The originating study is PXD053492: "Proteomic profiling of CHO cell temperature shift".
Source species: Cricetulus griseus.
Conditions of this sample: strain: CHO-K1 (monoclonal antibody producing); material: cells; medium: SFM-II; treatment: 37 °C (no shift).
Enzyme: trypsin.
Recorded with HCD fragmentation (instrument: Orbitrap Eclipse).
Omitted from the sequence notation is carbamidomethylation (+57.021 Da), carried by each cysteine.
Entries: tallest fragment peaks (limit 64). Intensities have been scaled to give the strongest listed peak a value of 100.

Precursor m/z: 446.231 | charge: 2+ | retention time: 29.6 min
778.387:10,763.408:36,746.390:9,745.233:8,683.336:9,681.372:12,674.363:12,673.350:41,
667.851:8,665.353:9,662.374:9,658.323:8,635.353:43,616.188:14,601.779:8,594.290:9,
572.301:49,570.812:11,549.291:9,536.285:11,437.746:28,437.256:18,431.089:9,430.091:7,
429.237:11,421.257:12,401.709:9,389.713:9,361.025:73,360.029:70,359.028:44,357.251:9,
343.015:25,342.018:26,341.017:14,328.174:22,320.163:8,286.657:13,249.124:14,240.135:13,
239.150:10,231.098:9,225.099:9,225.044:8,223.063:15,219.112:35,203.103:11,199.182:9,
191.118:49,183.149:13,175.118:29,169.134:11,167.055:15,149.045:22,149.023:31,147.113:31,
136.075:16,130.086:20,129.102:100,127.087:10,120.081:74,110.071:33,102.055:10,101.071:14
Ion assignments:
147.113 → y1
572.301 → y6
286.657 → y6^2
673.350 → y7
219.112 → b2
320.163 → b3
129.102 → y1-H2O
130.086 → y1-NH3
328.174 → y7-H2O^2
401.709 → y8-H2O^2
191.118 → a2
120.081 → imm(F)
Top candidate: AFTPSSGPK (prob. 0.90)
Mods: none
Intensity explained: 34%
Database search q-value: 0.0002
Observed mass: 890.447 Da